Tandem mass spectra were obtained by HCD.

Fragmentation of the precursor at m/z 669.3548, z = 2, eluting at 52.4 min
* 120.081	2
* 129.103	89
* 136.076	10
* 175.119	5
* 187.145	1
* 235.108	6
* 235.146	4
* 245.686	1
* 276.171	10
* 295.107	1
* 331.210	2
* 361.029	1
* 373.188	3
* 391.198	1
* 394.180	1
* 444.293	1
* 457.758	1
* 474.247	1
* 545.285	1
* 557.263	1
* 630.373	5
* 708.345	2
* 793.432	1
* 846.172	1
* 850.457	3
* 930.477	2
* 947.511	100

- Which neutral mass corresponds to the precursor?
  Computed: 1336.695 Da. Method: (m/z − 1.00728) × 2.

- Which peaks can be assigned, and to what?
  120.081 Imm-F, 136.076 Imm-Y, 175.119 y(1), 235.108 a(2), 276.171 internal FK, 331.210 y(3), 373.188 b(3)-H2O, 391.198 b(3), 444.293 y(4), 630.373 y(5), 793.432 y(6), 850.457 y(7), 930.477 y(8)-NH3, 947.511 y(8)

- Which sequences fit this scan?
  DFKPGYWIGVR - confident, 99%